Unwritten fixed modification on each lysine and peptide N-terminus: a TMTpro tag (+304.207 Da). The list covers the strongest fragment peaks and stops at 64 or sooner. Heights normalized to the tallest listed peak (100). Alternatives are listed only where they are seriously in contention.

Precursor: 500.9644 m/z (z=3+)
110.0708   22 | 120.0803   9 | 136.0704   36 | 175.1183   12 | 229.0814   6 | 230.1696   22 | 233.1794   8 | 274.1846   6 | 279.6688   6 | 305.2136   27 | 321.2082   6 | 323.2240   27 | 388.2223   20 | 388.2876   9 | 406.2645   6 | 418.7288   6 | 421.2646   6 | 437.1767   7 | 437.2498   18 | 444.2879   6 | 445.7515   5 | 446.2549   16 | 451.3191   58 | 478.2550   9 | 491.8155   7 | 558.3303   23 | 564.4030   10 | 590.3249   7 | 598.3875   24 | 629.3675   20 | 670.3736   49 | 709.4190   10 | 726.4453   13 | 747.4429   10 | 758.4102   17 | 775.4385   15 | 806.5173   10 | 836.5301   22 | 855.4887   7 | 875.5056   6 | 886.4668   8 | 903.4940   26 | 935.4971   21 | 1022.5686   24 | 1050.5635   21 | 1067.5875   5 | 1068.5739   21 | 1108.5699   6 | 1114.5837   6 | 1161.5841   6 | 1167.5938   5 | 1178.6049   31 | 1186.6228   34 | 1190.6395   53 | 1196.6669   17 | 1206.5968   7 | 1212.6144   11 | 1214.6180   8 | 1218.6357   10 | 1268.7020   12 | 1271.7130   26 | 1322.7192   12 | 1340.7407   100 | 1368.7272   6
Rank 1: RNAEQFK
Reliability: 0.99
Elemental formula: C54[13C]14H111N15[15N]4O18 | Monoisotopic mass: 1499.8706 Da | Share of listed intensity explained: 32% | Backbone bonds with an ion: 4 of 6 | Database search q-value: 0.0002
Explained peaks:
110.0708   22 = n/a | 120.0803   9 = imm F | 136.0704   36 = n/a | 175.1183   12 = n/a | 229.0814   6 = n/a | 230.1696   22 = n/a | 233.1794   8 = n/a | 274.1846   6 = n/a | 279.6688   6 = b2-NH3++ | 305.2136   27 = tag ion | 321.2082   6 = n/a | 323.2240   27 = n/a | 388.2223   20 = b4++ | 388.2876   9 = n/a | 406.2645   6 = n/a | 418.7288   6 = n/a | 421.2646   6 = n/a | 437.1767   7 = n/a | 437.2498   18 = n/a | 444.2879   6 = n/a | 445.7515   5 = n/a | 446.2549   16 = n/a | 451.3191   58 = y1+ | 478.2550   9 = n/a | 491.8155   7 = n/a | 558.3303   23 = b2-NH3+ | 564.4030   10 = n/a | 590.3249   7 = n/a | 598.3875   24 = y2+ | 629.3675   20 = b3-NH3+ | 670.3736   49 = n/a | 709.4190   10 = y3-NH3+ | 726.4453   13 = y3+ | 747.4429   10 = a4+ | 758.4102   17 = b4-NH3+ | 775.4385   15 = b4+ | 806.5173   10 = n/a | 836.5301   22 = n/a | 855.4887   7 = y4+ | 875.5056   6 = a5+ | 886.4668   8 = b5-NH3+ | 903.4940   26 = b5+ | 935.4971   21 = n/a | 1022.5686   24 = a6+ | 1050.5635   21 = b6+ | 1067.5875   5 = n/a | 1068.5739   21 = n/a | 1108.5699   6 = n/a | 1114.5837   6 = n/a | 1161.5841   6 = n/a | 1167.5938   5 = n/a | 1178.6049   31 = n/a | 1186.6228   34 = n/a | 1190.6395   53 = n/a | 1196.6669   17 = n/a | 1206.5968   7 = n/a | 1212.6144   11 = n/a | 1214.6180   8 = n/a | 1218.6357   10 = n/a | 1268.7020   12 = n/a | 1271.7130   26 = n/a | 1322.7192   12 = n/a | 1340.7407   100 = n/a | 1368.7272   6 = n/a

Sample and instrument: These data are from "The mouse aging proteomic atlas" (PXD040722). The sample material stems from Mus musculus. Recorded for this sample: strain: C57BL/6J; genotype: wild type; mixed in run: ages 6, 15, 24 and 30 months. Digest: trypsin. Spectra from Orbitrap Fusion Lumos.